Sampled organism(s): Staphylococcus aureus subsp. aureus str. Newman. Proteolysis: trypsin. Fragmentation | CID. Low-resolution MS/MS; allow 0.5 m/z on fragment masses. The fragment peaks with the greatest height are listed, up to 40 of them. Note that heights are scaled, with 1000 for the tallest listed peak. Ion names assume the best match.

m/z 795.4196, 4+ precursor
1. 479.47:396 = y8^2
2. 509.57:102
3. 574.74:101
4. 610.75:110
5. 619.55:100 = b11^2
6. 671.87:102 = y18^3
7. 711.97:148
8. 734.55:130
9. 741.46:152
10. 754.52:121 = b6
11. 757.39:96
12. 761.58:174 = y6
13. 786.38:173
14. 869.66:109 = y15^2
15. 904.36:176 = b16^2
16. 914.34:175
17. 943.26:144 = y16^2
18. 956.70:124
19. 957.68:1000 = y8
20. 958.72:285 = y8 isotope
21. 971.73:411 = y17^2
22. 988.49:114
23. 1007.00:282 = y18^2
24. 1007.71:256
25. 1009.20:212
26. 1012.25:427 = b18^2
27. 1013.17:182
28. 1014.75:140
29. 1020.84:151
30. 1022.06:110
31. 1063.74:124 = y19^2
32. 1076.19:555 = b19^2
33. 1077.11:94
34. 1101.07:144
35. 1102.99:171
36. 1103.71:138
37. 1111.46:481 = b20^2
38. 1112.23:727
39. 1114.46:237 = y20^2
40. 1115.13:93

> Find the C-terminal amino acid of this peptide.
That is lysine (K).

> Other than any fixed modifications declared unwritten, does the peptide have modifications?
Yes, specifically a heavy SILAC label on K1, a heavy SILAC label on K27 and a heavy SILAC label on K28.

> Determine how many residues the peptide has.
Its length is 28 residues.

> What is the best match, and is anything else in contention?
K[Label:13C(6)15N(2)]QFNNNPTTIAGFHLDTDQAPVLDELK[Label:13C(6)15N(2)]K[Label:13C(6)15N(2)] - confident